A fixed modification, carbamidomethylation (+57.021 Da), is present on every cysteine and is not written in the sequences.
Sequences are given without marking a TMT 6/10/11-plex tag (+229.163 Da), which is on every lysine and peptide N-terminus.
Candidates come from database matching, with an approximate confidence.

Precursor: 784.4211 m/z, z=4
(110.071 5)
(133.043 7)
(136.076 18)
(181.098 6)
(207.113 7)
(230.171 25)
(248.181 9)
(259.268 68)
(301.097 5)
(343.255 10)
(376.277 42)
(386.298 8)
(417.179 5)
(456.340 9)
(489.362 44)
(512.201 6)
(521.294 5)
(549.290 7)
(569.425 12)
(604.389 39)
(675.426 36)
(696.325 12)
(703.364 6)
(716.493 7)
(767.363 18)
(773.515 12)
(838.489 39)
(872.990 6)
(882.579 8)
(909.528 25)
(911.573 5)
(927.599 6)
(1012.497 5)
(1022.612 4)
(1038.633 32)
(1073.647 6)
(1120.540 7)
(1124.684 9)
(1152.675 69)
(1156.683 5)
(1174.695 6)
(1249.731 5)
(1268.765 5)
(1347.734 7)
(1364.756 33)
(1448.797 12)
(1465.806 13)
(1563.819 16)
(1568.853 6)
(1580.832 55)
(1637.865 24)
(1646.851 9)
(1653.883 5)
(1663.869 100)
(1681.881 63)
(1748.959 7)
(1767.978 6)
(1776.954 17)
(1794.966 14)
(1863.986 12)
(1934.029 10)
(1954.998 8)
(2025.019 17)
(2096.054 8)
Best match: ILIFGHQNPDTDTICSAIAYADLK (0.99)
Share of listed intensity explained: 72%; Bond coverage: 21 of 23; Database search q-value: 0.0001; Protein's organism: Bacillus subtilis; Neutral mass: 3133.655 Da
Marked peaks:
1663.869,b13-H2O
1152.675,b8
1681.881,b13
1580.832,b12
489.362,y2
376.277,y1
604.389,y3
838.489,y5
675.426,y4
1364.756,b10
1038.633,b7
230.171,whole tag
909.528,y6
136.076,imm. Y
2025.019,b16-NH3
1776.954,b14-H2O
1563.819,b12-NH3
1794.966,b14
1465.806,b11
773.515,b5
569.425,b3
343.255,b1
1124.684,a8
456.340,b2
2096.054,b17-NH3
1954.998,b15
716.493,b4
133.043,imm. C(cam)
1347.734,b10-NH3
1249.731,b9
110.071,imm. H
1653.883,a13
1022.612,y7

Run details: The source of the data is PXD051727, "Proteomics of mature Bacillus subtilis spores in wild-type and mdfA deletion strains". The sample was sourced from Bacillus subtilis PY79. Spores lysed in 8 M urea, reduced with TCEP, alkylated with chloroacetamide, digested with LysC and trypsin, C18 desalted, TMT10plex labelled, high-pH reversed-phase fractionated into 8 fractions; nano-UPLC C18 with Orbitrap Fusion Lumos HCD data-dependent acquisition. The peptides come from proteins digested with trypsin.